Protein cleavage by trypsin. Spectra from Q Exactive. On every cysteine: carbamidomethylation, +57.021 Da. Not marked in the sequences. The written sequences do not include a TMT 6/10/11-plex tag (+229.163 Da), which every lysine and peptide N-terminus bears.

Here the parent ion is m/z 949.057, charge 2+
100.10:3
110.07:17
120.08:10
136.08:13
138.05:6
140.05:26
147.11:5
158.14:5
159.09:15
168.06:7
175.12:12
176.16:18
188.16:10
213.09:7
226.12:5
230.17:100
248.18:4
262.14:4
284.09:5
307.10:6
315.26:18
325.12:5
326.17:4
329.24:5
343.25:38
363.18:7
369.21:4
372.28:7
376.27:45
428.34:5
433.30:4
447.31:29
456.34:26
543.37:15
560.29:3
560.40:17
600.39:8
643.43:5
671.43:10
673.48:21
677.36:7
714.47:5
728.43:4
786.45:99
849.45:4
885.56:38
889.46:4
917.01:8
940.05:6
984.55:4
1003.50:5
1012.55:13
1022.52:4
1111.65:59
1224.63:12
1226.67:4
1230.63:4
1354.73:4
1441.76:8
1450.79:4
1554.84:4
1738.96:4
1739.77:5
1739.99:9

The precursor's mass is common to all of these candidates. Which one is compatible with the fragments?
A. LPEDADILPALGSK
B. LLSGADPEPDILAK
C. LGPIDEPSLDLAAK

Answer: B (LLSGADPEPDILAK). Counting the matched b and y ions gives 3 for A, 18 for B and 5 for C.

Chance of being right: 99%
Peaks accounted for: 213.09 int DP; 230.17 whole tag; 315.26 a1; 326.17 int PDI; 343.25 b1; 376.27 y1; 428.34 a2; 447.31 y2; 456.34 b2; 543.37 b3; 560.40 y3; 600.39 b4; 643.43 a5; 671.43 b5; 673.48 y4; 786.45 b6; 885.56 y6; 940.05 p-H2O 2+; 984.55 a8; 1012.55 b8; 1111.65 y8; 1224.63 b10; 1226.67 y9; 1354.73 y11; 1441.76 y12; 1450.79 b12